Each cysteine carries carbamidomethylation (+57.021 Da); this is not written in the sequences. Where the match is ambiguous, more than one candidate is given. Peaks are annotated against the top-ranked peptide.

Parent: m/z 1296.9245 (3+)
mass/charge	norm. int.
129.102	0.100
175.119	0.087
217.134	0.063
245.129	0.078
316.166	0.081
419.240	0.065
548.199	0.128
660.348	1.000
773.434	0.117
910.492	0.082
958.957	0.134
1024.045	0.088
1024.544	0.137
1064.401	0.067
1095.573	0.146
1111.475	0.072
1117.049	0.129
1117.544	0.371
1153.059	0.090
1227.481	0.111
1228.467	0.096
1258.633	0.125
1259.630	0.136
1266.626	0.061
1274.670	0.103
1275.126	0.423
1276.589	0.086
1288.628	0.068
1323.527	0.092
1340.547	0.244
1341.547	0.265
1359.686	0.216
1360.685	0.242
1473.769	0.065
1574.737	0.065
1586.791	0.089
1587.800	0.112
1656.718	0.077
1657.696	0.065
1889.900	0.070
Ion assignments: {"175.119": "y1", "419.240": "y3", "660.348": "y6", "773.434": "y7", "910.492": "y8", "1095.573": "y11", "1258.633": "y12", "1359.686": "y13", "1587.800": "y15", "1117.544": "y21^2+", "1153.059": "y22^2+", "1275.126": "y24^2+", "1064.401": "b10", "1340.547": "b12", "245.129": "y4-NH3^2+", "1323.527": "b12-NH3", "316.166": "int. PFA", "548.199": "int. PGDYD", "1259.630": "y12 M+1", "1341.547": "b12 M+1", "1360.685": "y13 M+1"}
Putative IDs:
1. DNKDGSCSAEYIPFAPGDYDVN(+0.98)ITYGGAHIPGSPFR (0.75)
2. something unlisted (0.25)

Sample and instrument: Source species: Homo sapiens. Recorded for this sample: material: integrin adhesion complexes from keratinocytes; time: 72 h culture; extract: DTBP-crosslinked integrin adhesion complex isolation, in-gel trypsin digestion. The digesting enzyme was trypsin. Spectra from Q Exactive HF.